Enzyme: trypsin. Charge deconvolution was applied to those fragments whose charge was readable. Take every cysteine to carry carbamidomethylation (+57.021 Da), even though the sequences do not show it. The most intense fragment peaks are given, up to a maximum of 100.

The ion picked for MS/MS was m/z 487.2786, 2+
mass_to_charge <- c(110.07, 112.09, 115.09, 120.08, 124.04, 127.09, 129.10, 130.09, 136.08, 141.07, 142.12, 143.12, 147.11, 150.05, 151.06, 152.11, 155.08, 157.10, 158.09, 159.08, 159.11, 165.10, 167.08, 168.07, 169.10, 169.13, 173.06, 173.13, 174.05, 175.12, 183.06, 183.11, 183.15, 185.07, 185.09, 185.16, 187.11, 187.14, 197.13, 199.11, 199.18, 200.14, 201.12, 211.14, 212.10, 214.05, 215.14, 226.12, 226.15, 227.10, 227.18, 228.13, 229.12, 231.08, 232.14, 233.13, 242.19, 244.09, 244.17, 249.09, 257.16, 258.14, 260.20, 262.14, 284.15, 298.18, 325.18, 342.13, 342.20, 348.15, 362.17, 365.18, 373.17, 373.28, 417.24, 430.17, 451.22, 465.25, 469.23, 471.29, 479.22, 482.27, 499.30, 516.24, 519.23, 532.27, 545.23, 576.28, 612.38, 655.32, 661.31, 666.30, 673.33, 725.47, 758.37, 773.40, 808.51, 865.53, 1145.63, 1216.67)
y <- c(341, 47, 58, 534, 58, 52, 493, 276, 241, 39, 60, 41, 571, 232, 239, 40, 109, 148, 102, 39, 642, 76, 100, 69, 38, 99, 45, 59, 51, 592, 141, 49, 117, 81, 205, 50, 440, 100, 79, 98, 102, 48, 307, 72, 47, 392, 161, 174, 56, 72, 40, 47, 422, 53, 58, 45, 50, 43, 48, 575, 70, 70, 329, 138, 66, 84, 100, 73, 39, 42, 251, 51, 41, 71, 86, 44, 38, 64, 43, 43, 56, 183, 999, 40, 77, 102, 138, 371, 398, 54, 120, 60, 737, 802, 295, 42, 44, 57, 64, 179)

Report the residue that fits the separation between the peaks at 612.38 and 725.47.
Gap of 113.09 observed, consistent with residue mass 113.08 for leucine or isoleucine (L/I).

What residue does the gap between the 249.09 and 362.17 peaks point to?
The spacing of 113.08 matches leucine or isoleucine (L/I), whose residue mass is 113.08.

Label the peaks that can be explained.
[(175.12, "y1"), (499.30, "y4"), (612.38, "y5"), (725.47, "y6"), (249.09, "b2"), (362.17, "b3"), (158.09, "y1-NH3"), (257.16, "y2-NH3"), (482.27, "y4-NH3"), (808.51, "y7-CH4SO"), (185.09, "b2-CH4SO"), (231.08, "b2-H2O"), (298.18, "b3-CH4SO"), (325.18, "PQV internal"), (112.09, "immonium R-NH3")]

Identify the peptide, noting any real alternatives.
1. TM[Oxidation]LLPQVR (prob. 95%)

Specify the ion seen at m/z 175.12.
The peak at m/z 175.12 is the ion y1, which here means the last residue (R), charge 1+.